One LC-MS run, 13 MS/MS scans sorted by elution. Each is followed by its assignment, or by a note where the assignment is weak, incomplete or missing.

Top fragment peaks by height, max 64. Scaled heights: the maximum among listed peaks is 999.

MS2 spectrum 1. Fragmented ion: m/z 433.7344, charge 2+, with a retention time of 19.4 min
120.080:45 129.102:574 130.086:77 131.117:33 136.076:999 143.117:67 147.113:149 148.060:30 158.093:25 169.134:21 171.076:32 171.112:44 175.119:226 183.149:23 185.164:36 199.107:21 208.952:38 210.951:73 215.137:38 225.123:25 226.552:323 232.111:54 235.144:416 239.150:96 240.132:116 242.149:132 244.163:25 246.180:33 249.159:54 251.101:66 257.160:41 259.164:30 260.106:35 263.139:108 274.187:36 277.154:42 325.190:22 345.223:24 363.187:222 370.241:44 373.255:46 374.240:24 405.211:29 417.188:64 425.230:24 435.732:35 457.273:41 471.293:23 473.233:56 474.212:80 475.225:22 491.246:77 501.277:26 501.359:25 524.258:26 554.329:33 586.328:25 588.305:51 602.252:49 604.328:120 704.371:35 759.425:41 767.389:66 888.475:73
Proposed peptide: VYLQKSE [confident]
Mods: none
Formula: C39H63N9O13
Calculated mass: 865.4545 Da
Explained intensity: 40%
Cleavages seen: 5 of 6
Protein match: Stage V sporulation protein S (Ferpe_0515, H9UAW0)
Residues: 83-89
Peak annotations:
* 136.076 = Y immonium
* 148.060 = y(1)+
* 235.144 = a(2)+
* 263.139 = b(2)+
* 363.187 = y(3)+
* 370.241 = int(LQK)
* 405.211 = int(YLQ)
* 457.273 = int(LQKS)
* 473.233 = y(4)-H2O+
* 491.246 = y(4)+
* 604.328 = y(5)+
* 767.389 = y(6)+

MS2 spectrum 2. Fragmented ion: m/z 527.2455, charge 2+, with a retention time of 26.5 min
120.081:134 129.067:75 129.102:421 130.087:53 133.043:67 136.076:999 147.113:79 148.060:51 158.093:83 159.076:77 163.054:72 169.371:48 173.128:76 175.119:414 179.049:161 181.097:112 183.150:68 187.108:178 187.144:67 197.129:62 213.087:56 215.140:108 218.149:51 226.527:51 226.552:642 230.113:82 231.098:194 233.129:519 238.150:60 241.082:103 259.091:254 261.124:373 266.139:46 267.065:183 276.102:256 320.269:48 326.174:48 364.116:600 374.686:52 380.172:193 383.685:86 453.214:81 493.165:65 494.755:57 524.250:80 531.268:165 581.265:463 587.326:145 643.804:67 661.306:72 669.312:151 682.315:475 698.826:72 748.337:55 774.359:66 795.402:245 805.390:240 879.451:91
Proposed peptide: EEITGAYDR [confident]
Mods: none
Formula: C44H68N12O18
Calculated mass: 1052.4775 Da
Explained intensity: 35%
Cleavages seen: 6 of 8
Protein match: CheY-like receiver domain-containing protein (Ferpe_1330, H9UD14)
Residues: 302-310
Peak annotations:
* 136.076 = Y immonium
* 158.093 = y(1)-NH3+
* 175.119 = y(1)+
* 230.113 = int(TGA)
* 231.098 = a(2)+
* 241.082 = b(2)-H2O+
* 259.091 = b(2)+
* 453.214 = y(3)+
* 524.250 = y(4)+
* 581.265 = y(5)+
* 682.315 = y(6)+
* 795.402 = y(7)+

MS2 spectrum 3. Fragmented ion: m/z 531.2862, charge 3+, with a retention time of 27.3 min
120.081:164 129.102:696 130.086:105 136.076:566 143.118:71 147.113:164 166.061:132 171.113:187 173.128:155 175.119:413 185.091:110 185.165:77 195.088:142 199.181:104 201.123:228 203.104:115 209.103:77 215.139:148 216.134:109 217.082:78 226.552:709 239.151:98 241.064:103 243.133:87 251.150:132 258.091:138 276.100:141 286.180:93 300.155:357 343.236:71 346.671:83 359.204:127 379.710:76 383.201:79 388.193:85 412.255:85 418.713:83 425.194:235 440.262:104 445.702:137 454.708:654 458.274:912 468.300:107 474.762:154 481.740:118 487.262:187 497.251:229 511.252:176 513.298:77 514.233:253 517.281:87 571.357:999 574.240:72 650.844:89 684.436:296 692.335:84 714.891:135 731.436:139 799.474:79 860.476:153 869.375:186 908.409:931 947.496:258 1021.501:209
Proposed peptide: no reliable match

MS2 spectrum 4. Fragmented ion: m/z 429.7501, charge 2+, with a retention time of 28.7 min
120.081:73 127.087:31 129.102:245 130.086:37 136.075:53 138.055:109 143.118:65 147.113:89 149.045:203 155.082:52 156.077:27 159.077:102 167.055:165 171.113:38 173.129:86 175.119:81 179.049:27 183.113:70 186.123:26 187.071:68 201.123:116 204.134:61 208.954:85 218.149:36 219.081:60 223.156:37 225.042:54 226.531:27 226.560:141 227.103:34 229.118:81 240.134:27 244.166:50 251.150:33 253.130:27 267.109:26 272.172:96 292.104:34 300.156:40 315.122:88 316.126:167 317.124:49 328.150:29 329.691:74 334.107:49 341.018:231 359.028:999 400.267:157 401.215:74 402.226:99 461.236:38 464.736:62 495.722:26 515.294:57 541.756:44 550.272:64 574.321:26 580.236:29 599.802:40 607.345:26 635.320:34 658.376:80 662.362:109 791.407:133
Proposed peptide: unidentified

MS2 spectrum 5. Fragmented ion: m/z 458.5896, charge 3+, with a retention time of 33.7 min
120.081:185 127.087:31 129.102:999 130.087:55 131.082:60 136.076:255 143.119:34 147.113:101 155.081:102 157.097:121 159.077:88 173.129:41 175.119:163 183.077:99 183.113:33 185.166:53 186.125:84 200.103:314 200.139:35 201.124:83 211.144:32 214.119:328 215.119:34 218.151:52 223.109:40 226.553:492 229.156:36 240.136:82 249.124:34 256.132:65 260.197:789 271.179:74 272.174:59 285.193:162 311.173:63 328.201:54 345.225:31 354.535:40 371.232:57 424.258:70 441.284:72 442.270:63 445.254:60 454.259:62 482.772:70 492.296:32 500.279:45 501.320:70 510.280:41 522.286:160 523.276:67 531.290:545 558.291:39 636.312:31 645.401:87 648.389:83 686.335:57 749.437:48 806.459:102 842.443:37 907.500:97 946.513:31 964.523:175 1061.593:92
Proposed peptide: VGGVPGTGTFTKPR [likely]
Peak annotations:
* 120.081 = F immonium
* 127.087 = int(PG-CO)
* 129.102 = a(2)+
* 131.082 = int(GT-CO)
* 155.081 = int(PG)
* 157.097 = b(2)+
* 159.077 = int(GT)
* 175.119 = y(1)+
* 186.125 = a(3)+
* 214.119 = b(3)+
* 249.124 = int(TF)
* 256.132 = int(PGT)
* 272.174 = y(2)+
* 311.173 = int(GGVP)
* 445.254 = y(8)-H2O++
* 454.259 = y(8)++
* 482.772 = y(9)++
* 501.320 = y(4)+
* 522.286 = y(10)-H2O++
* 531.290 = y(10)++
* 648.389 = y(5)+
* 749.437 = y(6)+
* 806.459 = y(7)+
* 907.500 = y(8)+
* 946.513 = y(9)-H2O+
* 964.523 = y(9)+
* 1061.593 = y(10)+

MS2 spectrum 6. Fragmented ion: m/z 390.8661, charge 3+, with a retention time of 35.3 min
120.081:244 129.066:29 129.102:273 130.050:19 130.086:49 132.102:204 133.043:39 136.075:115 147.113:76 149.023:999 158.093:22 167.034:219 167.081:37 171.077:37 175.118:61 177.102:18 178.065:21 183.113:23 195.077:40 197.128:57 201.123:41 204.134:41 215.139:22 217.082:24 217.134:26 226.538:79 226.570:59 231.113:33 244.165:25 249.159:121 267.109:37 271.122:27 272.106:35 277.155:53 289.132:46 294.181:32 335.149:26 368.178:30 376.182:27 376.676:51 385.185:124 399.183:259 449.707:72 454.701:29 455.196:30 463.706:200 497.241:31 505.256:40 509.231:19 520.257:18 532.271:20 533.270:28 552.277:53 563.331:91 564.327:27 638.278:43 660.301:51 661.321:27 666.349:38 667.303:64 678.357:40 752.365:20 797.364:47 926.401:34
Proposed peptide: C[Carbamidomethyl]KLEEHEIL [confident]
Mods: carbamidomethylation on C1
Formula: C50H83N13O17S
Calculated mass: 1169.5751 Da
Explained intensity: 24%
Cleavages seen: 6 of 8
Protein match: DAK2 domain fusion protein YloV (Ferpe_0055, H9U9M4)
Residues: 484-492
Peak annotations:
* 132.102 = y(1)+
* 133.043 = a(1)+
* 271.122 = b(2)-H2O+
* 272.106 = b(2)-NH3+
* 289.132 = b(2)+
* 376.182 = y(6)-H2O++
* 385.185 = y(6)++
* 399.183 = b(6)++
* 454.701 = b(7)-H2O++
* 455.196 = b(7)-NH3++
* 463.706 = b(7)++
* 509.231 = int(LEEH)
* 660.301 = b(5)+
* 797.364 = b(6)+
* 926.401 = b(7)+

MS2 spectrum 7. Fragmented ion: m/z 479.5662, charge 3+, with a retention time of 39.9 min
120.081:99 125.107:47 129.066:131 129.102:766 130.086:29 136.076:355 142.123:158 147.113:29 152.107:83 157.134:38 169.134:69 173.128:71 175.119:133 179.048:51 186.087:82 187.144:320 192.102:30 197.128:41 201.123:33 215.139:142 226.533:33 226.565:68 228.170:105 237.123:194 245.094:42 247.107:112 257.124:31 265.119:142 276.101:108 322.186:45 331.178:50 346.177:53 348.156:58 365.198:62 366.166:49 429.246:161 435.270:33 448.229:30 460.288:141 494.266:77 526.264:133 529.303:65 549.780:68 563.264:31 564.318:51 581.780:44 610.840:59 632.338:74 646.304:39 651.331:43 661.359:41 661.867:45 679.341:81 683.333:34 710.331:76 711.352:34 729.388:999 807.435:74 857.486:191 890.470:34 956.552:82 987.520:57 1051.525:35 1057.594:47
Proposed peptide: AGQEPM[Oxidation]KDEIFR [probable]
Mods: oxidation on M6
Formula: C61H97N17O21S
Calculated mass: 1435.6766 Da
Explained intensity: 17%
Cleavages seen: 10 of 11
Protein match: Serine-pyruvate aminotransferase/archaeal aspartate aminotransferase (Ferpe_0342, H9UAE0)
Residues: 320-331
Peak annotations:
* 120.081 = F immonium
* 129.066 = b(2)+
* 175.119 = y(1)+
* 257.124 = b(3)+
* 322.186 = y(2)+
* 435.270 = y(3)+
* 494.266 = y(8)-CH4SO++
* 526.264 = y(8)++
* 564.318 = y(4)+
* 581.780 = y(9)-H2O++
* 646.304 = y(10)-NH3++
* 651.331 = y(11)-CH4SO++
* 679.341 = y(5)+
* 683.333 = y(11)++
* 807.435 = y(6)+
* 890.470 = y(7)-CH4SO+
* 987.520 = y(8)-CH4SO+
* 1051.525 = y(8)+

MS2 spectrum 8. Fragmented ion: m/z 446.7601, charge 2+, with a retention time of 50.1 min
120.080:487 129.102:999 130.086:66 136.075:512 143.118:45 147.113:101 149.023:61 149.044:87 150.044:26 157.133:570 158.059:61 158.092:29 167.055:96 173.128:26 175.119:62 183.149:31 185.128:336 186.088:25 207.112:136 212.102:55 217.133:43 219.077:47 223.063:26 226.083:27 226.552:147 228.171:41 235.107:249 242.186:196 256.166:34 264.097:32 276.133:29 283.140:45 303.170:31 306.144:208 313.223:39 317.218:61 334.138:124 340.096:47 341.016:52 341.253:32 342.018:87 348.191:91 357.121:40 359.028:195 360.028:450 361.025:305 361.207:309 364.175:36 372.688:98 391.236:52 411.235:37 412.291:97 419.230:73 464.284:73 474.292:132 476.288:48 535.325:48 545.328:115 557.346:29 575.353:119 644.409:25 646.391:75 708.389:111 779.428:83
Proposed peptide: IAYAVDLK [confident]
Mods: none
Formula: C42H69N9O12
Calculated mass: 891.5066 Da
Explained intensity: 45%
Cleavages seen: 5 of 7
Protein match: Electron transfer flavoprotein, beta subunit (Ferpe_1161, H9UCL7)
Residues: 142-149
Peak annotations:
* 129.102 = y(1)-H2O+
* 130.086 = y(1)-NH3+
* 136.075 = Y immonium
* 147.113 = y(1)+
* 157.133 = a(2)+
* 185.128 = b(2)+
* 242.186 = y(2)-H2O+
* 306.144 = int(AYA)
* 348.191 = b(3)+
* 419.230 = b(4)+
* 474.292 = y(4)+
* 545.328 = y(5)+
* 708.389 = y(6)+
* 779.428 = y(7)+

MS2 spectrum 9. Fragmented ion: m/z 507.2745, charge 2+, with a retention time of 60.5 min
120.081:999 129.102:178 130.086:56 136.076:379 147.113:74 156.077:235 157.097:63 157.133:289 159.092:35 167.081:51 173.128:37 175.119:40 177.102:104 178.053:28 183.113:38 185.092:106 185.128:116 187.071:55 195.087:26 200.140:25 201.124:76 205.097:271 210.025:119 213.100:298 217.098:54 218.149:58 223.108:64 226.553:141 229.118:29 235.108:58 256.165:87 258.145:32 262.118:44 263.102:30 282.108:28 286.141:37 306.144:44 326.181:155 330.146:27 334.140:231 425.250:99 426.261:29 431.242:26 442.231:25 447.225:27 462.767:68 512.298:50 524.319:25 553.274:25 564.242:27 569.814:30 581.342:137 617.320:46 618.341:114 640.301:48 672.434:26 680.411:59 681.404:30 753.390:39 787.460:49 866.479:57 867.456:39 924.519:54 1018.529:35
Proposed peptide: FGEVGVVIGH [confident]
Mods: none
Formula: C47H72N12O13
Calculated mass: 1012.5342 Da
Explained intensity: 55%
Cleavages seen: 9 of 9
Protein match: Bifunctional protein GlmU (glmU, H9UBV2)
Residues: 41-50
Peak annotations:
* 120.081 = F immonium
* 129.102 = int(VG-CO)
* 156.077 = y(1)+
* 157.097 = int(VG)
* 177.102 = a(2)+
* 187.071 = int(GE)
* 195.087 = y(2)-H2O+
* 201.124 = int(EV-CO)
* 205.097 = b(2)+
* 213.100 = y(2)+
* 229.118 = int(EV)
* 256.165 = int(VGV)
* 286.141 = int(GEV)
* 306.144 = a(3)+
* 326.181 = y(3)+
* 334.140 = b(3)+
* 425.250 = y(4)+
* 524.319 = y(5)+
* 581.342 = y(6)+
* 680.411 = y(7)+
* 866.479 = y(9)+

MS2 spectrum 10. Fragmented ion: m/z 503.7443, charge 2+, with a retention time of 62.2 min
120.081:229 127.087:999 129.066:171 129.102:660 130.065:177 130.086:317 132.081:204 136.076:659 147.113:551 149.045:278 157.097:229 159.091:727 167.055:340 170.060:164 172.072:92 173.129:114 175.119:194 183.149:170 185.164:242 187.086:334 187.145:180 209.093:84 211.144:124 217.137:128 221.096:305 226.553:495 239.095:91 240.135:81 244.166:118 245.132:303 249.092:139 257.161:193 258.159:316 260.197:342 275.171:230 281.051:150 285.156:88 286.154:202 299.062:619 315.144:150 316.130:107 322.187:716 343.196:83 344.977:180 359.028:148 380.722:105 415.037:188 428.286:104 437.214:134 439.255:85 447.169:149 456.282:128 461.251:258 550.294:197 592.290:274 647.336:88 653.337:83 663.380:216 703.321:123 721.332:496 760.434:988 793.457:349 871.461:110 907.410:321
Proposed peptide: VWEMWQK [confident]
Mods: none
Formula: C48H67N11O11S
Calculated mass: 1005.4742 Da
Explained intensity: 29%
Cleavages seen: 6 of 6
Protein match: ABC-type dipeptide transport system, periplasmic component (Ferpe_0409, H9UAK6)
Residues: 259-265
Peak annotations:
* 129.102 = y(1)-H2O+
* 130.086 = y(1)-NH3+
* 147.113 = y(1)+
* 159.091 = W immonium
* 257.161 = y(2)-H2O+
* 258.159 = a(2)+
* 275.171 = y(2)+
* 286.154 = b(2)+
* 447.169 = int(WEM)
* 461.251 = y(3)+
* 592.290 = y(4)+
* 703.321 = y(5)-H2O+
* 721.332 = y(5)+
* 907.410 = y(6)+

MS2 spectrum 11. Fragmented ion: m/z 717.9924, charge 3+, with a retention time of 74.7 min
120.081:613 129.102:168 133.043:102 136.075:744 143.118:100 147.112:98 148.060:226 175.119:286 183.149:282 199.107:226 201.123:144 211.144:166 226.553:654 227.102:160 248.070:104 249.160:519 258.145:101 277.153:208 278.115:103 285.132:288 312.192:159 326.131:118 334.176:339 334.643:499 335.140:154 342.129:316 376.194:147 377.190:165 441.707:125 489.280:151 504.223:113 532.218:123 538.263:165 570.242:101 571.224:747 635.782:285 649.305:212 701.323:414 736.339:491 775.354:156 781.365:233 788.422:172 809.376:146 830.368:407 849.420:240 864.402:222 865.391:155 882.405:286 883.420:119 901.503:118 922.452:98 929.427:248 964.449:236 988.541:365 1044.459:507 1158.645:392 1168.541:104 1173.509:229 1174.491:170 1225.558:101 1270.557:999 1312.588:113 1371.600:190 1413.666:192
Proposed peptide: FHN[Deamidated]GNPLTPEDVEYSFER [probable]; or FHNGN[Deamidated]PLTPEDVEYSFER [unlikely]
Mods: deamidation on N3
Formula: C96H134N24O33
Calculated mass: 2150.9545 Da
Explained intensity: 56%
Cleavages seen: 12 of 17
Protein match: ABC-type dipeptide transport system, periplasmic component (Ferpe_0761, H9UBI5)
Residues: 101-118
Peak annotations for the leading candidate:
* 120.081 = F immonium
* 136.075 = Y immonium
* 175.119 = y(1)+
* 183.149 = int(PL-CO)
* 199.107 = int(TP)
* 211.144 = int(PL)
* 227.102 = int(PE)
* 285.132 = b(2)+
* 312.192 = int(PLT)
* 326.131 = b(6)-NH3++
* 334.643 = b(6)++
* 342.129 = int(PED)
* 441.707 = b(8)++
* 538.263 = y(4)+
* 570.242 = int(PEDVE)
* 571.224 = b(5)+
* 635.782 = y(10)++
* 701.323 = y(5)+
* 781.365 = b(7)+
* 830.368 = y(6)+
* 864.402 = b(8)-H2O+
* 865.391 = b(8)-NH3+
* 882.405 = b(8)+
* 929.427 = y(7)+
* 1044.459 = y(8)+
* 1173.509 = y(9)+
* 1270.557 = y(10)+
* 1371.600 = y(11)+

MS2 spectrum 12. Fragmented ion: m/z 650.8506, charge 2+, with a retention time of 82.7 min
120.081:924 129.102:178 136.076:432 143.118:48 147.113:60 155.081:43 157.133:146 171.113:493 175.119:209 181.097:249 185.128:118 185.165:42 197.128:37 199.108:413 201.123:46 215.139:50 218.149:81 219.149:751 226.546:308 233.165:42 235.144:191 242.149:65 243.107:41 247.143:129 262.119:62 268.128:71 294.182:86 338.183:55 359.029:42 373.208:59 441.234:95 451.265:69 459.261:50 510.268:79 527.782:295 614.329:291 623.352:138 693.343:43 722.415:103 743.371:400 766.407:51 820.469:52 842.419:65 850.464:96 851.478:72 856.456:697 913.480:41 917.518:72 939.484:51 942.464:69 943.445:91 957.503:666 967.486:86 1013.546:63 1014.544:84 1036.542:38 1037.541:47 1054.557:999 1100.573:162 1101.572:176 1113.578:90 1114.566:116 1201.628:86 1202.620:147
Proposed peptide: FVPTLEYLYR [confident]
Mods: none
Formula: C64H93N13O16
Calculated mass: 1299.6863 Da
Explained intensity: 66%
Cleavages seen: 8 of 9
Protein match: EDD domain protein, DegV family (Ferpe_0892, H9UBW1)
Residues: 155-164
Peak annotations:
* 120.081 = F immonium
* 136.076 = Y immonium
* 171.113 = int(PT-CO)
* 175.119 = y(1)+
* 181.097 = int(PT-H2O)
* 197.128 = int(VP)
* 199.108 = int(PT)
* 215.139 = int(TL)
* 219.149 = a(2)+
* 247.143 = b(2)+
* 338.183 = y(2)+
* 441.234 = int(PTLE)
* 451.265 = y(3)+
* 527.782 = y(8)++
* 614.329 = y(4)+
* 743.371 = y(5)+
* 856.456 = y(6)+
* 957.503 = y(7)+
* 1036.542 = y(8)-H2O+
* 1037.541 = y(8)-H2O+ isotope
* 1054.557 = y(8)+

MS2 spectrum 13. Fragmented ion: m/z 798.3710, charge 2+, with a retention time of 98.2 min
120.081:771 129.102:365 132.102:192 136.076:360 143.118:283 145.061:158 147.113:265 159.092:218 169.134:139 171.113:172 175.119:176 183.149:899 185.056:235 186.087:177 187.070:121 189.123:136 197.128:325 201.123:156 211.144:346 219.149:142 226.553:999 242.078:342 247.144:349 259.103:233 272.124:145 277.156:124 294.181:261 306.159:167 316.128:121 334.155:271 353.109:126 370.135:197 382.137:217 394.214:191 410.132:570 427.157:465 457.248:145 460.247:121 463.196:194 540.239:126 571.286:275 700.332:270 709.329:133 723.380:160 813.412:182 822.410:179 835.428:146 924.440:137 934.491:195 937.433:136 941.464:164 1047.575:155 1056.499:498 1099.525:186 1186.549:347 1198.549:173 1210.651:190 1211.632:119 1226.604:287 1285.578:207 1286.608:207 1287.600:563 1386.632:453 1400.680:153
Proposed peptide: SN[Ammonia-loss]GQGLDQLENYFK [possible]; or SNGQ[Ammonia-loss]GLDQLENYFK [unlikely]
Peak annotations for the leading candidate:
* 120.081 = F immonium
* 129.102 = y(1)-H2O+
* 136.076 = Y immonium
* 147.113 = y(1)+
* 185.056 = b(2)+
* 242.078 = b(3)+
* 277.156 = y(2)-NH3+
* 294.181 = y(2)+
* 353.109 = b(4)-NH3+
* 370.135 = b(4)+
* 410.132 = b(5)-NH3+
* 427.157 = b(5)+
* 457.248 = y(3)+
* 540.239 = b(6)+
* 571.286 = y(4)+
* 700.332 = y(5)+
* 813.412 = y(6)+
* 924.440 = y(7)-NH3+
* 941.464 = y(7)+
* 1056.499 = y(8)+
* 1226.604 = y(10)+

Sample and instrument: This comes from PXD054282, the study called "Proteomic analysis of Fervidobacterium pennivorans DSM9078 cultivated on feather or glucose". The sample was sourced from Fervidobacterium pennivorans DSM 9078. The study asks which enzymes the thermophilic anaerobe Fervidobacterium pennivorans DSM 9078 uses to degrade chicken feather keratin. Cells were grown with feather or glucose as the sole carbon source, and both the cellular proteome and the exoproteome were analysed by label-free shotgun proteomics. Experimental condition: strain: DSM 9078; genome: CP003260. The proteins were cleaved with trypsin. Note that the instrument was Orbitrap Exploris 480.